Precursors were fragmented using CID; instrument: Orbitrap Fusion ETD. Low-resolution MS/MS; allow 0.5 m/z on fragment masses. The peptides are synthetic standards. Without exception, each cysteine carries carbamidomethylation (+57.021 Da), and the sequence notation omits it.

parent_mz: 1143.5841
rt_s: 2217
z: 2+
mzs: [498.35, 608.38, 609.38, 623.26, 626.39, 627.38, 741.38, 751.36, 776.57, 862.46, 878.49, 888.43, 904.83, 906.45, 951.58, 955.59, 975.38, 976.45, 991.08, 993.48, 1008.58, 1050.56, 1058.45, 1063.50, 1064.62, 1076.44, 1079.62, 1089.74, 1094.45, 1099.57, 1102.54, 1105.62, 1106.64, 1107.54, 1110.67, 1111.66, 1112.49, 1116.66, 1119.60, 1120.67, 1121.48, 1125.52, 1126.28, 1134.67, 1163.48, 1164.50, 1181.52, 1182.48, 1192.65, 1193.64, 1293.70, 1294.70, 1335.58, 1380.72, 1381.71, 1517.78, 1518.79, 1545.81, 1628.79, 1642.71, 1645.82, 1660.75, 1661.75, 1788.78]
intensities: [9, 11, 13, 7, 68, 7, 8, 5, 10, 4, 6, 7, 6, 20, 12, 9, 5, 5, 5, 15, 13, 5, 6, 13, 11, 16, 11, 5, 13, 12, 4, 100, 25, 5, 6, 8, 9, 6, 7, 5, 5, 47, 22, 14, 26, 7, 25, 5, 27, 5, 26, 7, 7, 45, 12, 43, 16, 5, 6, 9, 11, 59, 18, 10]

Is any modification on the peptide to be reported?
No reportable modification.

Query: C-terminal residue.
That is arginine (R).

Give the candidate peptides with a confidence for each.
{"ASFATYQHSTSPGPLDQPLLR": "99%"}

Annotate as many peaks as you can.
{"498.35": "y4", "626.39": "y5", "741.38": "y6", "951.58": "y8", "1008.58": "y9", "1105.62": "y10", "1192.65": "y11", "1293.70": "y12", "1380.72": "y13", "1517.78": "y14", "1645.82": "y15", "955.59": "y17++", "906.45": "b8", "993.48": "b9", "1094.45": "b10", "1181.52": "b11", "1335.58": "b13", "1545.81": "b15", "1660.75": "b16", "1788.78": "b17", "608.38": "y5-H2O", "609.38": "y5-NH3", "1628.79": "y15-NH3", "623.26": "b6-H2O", "751.36": "b7-H2O", "888.43": "b8-H2O", "975.38": "b9-H2O", "976.45": "b9-NH3", "1076.44": "b10-H2O", "1163.48": "b11-H2O", "1642.71": "b16-H2O", "878.49": "a8", "1134.67": "parent-H2O++", "627.38": "y5 13C", "1106.64": "y10 13C", "1182.48": "b11 13C", "1193.64": "y11 13C", "1294.70": "y12 13C", "1381.71": "y13 13C", "1518.79": "y14 13C", "1661.75": "b16 13C"}

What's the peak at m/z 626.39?
m/z 626.39 is identified as y5, representing the last 5 residues (QPLLR), charge 1+.

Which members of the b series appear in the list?
b8, b9, b10, b11, b13, b15, b16 and b17.

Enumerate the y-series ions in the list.
y4, y5, y6, y8, y9, y10, y11, y12, y13, y14, y15 and y17.